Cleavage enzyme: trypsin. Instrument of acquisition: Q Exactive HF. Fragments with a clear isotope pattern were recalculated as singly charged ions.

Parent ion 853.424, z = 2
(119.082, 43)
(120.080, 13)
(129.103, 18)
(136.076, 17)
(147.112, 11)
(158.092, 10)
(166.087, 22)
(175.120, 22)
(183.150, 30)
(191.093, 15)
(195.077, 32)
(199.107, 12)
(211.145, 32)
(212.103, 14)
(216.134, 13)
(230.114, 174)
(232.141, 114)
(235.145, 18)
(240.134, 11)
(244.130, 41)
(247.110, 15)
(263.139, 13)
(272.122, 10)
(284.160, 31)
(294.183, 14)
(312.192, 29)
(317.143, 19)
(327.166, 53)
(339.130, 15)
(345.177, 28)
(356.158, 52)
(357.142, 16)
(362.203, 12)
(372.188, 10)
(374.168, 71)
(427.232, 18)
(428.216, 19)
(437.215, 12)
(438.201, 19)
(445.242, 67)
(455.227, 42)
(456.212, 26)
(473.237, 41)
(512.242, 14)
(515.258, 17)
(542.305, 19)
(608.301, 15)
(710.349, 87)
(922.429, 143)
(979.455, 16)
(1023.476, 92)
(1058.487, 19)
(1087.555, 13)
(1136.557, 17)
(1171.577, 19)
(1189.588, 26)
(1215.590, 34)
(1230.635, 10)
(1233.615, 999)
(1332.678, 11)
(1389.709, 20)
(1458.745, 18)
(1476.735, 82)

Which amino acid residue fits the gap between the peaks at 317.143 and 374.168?
Here the gap is 57.025, a match for glycine (G) with its residue mass of 57.021.

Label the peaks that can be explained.
175.120,y1 +R
232.141,y2 +G
710.349,y6
922.429,y8 +PD
1023.476,y9 +T
512.242,y9 2+
1136.557,y10 +I
1233.615,y11 +P
1332.678,y12 +V
1389.709,y13 +G
1476.735,y14 +S
230.114,b2 +TQ
317.143,b3 +S
374.168,b4 +G
473.237,b5 +V
158.092,y1-NH3
608.301,y11-H2O 2+
212.103,b2-H2O
356.158,b4-H2O
357.142,b4-NH3
455.227,b5-H2O
456.212,b5-NH3
445.242,a5
183.150,int(PI-CO)
199.107,int(TP)
211.145,int(PI)
235.145,int(VY-CO)
244.130,int(SGV)
263.139,int(VY)
294.183,int(PIT-H2O)
312.192,int(PIT)
372.188,int(QSGV)
136.076,imm(Y)

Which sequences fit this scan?
TQSGVPITPDTVYDGR (prob. 99%)